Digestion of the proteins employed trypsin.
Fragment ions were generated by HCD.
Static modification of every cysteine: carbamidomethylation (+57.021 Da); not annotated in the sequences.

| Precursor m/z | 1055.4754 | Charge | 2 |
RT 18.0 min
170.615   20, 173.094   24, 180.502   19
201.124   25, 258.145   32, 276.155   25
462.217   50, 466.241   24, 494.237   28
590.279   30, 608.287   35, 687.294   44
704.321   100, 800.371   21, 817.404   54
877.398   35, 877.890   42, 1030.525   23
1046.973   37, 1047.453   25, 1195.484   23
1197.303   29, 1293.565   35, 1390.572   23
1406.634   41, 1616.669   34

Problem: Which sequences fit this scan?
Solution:
* DIQHNDENNNVINQGEEK, 0.99

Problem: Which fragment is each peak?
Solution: y6 704.321, y7 817.404, y4 462.217, y6-NH3 687.294, b12 1406.634, parent-NH3++ 1046.973, b11 1293.565, y15++ 877.398, b5 608.287, y2-H2O 258.145, y5 590.279, b4 494.237, y2 276.155, a2 201.124, a4 466.241, y9 1030.525, y7-NH3 800.371

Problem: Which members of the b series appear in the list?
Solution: b4, b5, b11 and b12.

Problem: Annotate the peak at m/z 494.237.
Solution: m/z 494.237: b4, the first 4 residues (DIQH), charge 1+.

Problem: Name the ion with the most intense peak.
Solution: The ion observed at m/z 704.321 is y6. It represents the last 6 residues (NQGEEK), charge 1+.

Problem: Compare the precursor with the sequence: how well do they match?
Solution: The theoretical m/z is 1055.4752, which gives an error of +0.2 ppm.